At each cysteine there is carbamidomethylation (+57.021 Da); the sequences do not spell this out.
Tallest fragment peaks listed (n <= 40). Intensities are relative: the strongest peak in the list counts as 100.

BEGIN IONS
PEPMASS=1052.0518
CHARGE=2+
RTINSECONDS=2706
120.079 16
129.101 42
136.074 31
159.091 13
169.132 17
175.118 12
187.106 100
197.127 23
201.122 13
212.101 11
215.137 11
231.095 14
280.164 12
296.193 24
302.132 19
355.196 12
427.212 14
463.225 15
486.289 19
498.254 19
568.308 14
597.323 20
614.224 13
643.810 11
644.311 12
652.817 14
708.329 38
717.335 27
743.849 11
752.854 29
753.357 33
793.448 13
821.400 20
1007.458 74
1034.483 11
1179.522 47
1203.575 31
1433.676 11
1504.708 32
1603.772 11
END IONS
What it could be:
* KTAEDYLGEPVTEAVITVPA, probability 0.90
Monoisotopic mass: 2102.0783 Da | Cleavages seen: 8 of 19
Ion assignments: 187.106 y2 | 1007.458 b9 | 708.329 b13-H2O++ | 753.357 b14++ 13C | 1504.708 b14 | 1203.575 b11 | 136.074 immonium Y | 752.854 b14++ | 717.335 b13++ | 197.127 int PV | 597.323 int PVTEAV | 821.400 b7 | 302.132 int TAE | 498.254 int PVTEA | 169.132 int PV-CO | 427.212 int EPVT | 652.817 b12++ | 231.095 int TE | 201.122 int VT | 644.311 b12-NH3++ | 643.810 b12-H2O++ | 1433.676 b13 | 1603.772 b15 | 215.137 int IT | 743.849 b14-H2O++

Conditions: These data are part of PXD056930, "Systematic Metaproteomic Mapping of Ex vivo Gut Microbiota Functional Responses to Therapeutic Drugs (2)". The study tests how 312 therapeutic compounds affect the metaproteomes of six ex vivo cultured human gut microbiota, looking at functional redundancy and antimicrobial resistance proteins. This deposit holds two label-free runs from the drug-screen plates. Sample details: organism: human gut metagenome; material: feces (ex vivo cultured gut microbiota). Proteolysis: trypsin. Spectra were recorded on Orbitrap Exploris 480 using HCD fragmentation.